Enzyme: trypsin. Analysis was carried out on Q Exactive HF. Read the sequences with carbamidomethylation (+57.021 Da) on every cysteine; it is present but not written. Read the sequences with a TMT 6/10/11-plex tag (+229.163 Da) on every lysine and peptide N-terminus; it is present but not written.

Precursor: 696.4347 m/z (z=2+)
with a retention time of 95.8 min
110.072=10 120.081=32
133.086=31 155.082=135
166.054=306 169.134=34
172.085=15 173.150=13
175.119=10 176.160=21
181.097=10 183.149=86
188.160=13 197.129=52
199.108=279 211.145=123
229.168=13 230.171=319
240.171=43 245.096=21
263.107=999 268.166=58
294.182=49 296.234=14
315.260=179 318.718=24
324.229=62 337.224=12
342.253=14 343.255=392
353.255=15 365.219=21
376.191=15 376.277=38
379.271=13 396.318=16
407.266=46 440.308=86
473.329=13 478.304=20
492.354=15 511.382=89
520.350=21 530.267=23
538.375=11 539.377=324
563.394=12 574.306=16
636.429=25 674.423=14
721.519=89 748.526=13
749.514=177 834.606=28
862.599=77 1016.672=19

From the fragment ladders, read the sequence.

The precursor, m/z 696.4347 with charge state 2+, has neutral mass 1390.855 Da.

y series, C-terminal residue first, counted from water plus a proton (19.018):
y1 166.054: +147.036 = M(+15.99)
y2 263.107: +97.053 = P
y3 376.191: +113.084 = L/I
y5 530.267: +154.076 = possibly G + P
Difference between MH+ and the last y ion: 861.60 = an unassigned stretch

The b series is read from the N-terminus and starts from a proton (1.007):
b1 343.255: +342.248 = L/I with the terminal +229.16
b2 440.308: +97.053 = P
b3 539.377: +99.069 = V
b4 636.429: +97.052 = P
b5 749.514: +113.085 = L/I
b6 862.599: +113.085 = L/I
b8 1016.672: +154.073 = possibly G + P
From the last b ion to the whole peptide (MH+ - H2O): 357.18 = an unassigned stretch

The steps fix LPVPLL[154.073]LPM[Oxidation], where a mass stands for residues that they leave open. Any L could be I.

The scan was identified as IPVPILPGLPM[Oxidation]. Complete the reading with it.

The gap of 154.073 is PG, calculated 154.074.
Whole peptide: calculated 1390.846 Da, measured 1390.855.

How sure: very likely, 95%
Interpreted peaks:
y1: 166.05
y2: 263.11
y3: 376.19
y5: 530.27
b1: 343.26
b2: 440.31
b3: 539.38
b4: 636.43
b5: 749.51
b6: 862.60
b8: 1016.67
y2-CH4SO: 199.11
y2-H2O: 245.10
a1: 315.26
a3: 511.38
a5: 721.52
a6: 834.61
int(PG): 155.08
int(PV-CO): 169.13
int(PI-CO): 183.15
int(PV): 197.13
int(PI): 211.15
int(LPG): 268.17
int(PVP): 294.18
int(PIL): 324.23
int(PGLP): 365.22
int(PVPI): 407.27
int(PILPG): 478.30
int(PVPIL): 520.35
whole tag: 230.17